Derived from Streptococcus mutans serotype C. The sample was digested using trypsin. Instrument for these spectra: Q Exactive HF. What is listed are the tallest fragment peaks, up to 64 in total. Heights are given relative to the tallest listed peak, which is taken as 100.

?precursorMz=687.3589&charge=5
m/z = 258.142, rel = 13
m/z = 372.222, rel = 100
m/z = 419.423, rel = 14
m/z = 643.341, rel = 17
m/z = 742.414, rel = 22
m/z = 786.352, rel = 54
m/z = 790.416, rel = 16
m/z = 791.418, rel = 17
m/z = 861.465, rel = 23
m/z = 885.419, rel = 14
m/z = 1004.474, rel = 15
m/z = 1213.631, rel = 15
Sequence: KDPSTAADVFSLPHDQLGQLVDSGVIQEIPQK
Probability correct: 60%
Next best: none of these (40%)
Precursor neutral mass: 3431.758 Da
Fragment assignments:
m/z = 258.142, rel = 13, assignment = y2-NH3
m/z = 372.222, rel = 100, assignment = y3
m/z = 419.423, rel = 14, assignment = unknown
m/z = 643.341, rel = 17, assignment = unknown
m/z = 742.414, rel = 22, assignment = y6
m/z = 786.352, rel = 54, assignment = b8
m/z = 790.416, rel = 16, assignment = unknown
m/z = 791.418, rel = 17, assignment = unknown
m/z = 861.465, rel = 23, assignment = unknown
m/z = 885.419, rel = 14, assignment = b9
m/z = 1004.474, rel = 15, assignment = b19 2+
m/z = 1213.631, rel = 15, assignment = y11